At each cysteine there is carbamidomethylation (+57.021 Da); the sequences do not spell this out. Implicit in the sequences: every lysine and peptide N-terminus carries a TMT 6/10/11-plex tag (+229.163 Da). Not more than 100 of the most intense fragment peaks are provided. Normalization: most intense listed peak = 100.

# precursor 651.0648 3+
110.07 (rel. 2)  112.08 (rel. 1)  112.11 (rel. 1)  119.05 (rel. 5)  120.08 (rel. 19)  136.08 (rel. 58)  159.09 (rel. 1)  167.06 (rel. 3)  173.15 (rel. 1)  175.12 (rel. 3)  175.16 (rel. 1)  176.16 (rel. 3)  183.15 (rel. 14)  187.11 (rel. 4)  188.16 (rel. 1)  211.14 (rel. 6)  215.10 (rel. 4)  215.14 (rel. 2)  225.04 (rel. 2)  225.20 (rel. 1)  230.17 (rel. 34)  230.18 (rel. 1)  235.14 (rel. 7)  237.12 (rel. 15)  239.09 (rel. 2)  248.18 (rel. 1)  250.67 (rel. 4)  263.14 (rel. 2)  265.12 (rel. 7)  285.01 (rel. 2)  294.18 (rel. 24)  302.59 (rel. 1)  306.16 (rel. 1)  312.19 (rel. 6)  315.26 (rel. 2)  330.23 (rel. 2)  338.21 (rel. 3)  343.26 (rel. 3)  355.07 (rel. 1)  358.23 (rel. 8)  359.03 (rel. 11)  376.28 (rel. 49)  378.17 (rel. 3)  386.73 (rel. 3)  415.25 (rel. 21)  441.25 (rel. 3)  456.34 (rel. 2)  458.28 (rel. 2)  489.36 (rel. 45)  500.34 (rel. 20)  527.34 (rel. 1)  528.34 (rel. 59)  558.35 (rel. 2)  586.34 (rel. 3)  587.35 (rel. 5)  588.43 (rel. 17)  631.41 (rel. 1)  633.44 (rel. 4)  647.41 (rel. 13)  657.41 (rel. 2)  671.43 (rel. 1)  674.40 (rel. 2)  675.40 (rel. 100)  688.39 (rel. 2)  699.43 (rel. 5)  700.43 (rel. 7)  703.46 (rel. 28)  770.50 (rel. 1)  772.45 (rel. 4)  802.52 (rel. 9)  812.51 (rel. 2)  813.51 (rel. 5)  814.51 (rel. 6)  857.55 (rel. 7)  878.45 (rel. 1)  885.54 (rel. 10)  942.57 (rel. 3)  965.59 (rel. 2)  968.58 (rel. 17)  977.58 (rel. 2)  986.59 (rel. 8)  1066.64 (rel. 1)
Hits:
- QGIFPITYVDVLK [very high, 99%]
Monoisotopic mass: 1950.1596 Da; Mass error: +6.7 ppm; Intensity explained: 84%; Protein's organism: Mus musculus; Neutral mass: 1950.173 Da; Order not shown by the fragments: none
Fragment assignments: 120.08 -> immonium F, 136.08 -> immonium Y, 183.15 -> internal-PI-28, 187.11 -> internal-VD-28, 211.14 -> internal-PI, 215.10 -> internal-VD, 215.14 -> internal-IT, 230.17 -> tag ion, 235.14 -> internal-YV-28, 237.12 -> internal-TY-28, 263.14 -> internal-YV, 265.12 -> internal-TY, 294.18 -> internal-PIT-18, 312.19 -> internal-PIT, 330.23 -> a1, 358.23 -> b1, 376.28 -> y1, 378.17 -> internal-YVD, 415.25 -> b2, 489.36 -> y2, 500.34 -> a3, 528.34 -> b3, 588.43 -> y3, 647.41 -> a4, 675.40 -> b4, 703.46 -> y4, 772.45 -> b5, 802.52 -> y5, 857.55 -> a6, 885.54 -> b6, 965.59 -> y6, 968.58 -> b7-18, 986.59 -> b7, 1066.64 -> y7

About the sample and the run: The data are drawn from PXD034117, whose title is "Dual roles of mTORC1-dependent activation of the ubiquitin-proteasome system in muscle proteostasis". The sample was prepared from Mus musculus. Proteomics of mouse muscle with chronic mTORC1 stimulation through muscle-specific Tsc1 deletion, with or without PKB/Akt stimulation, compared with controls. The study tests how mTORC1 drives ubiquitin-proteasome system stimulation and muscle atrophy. Proteins were proteolysed with trypsin. Run on Q Exactive HF.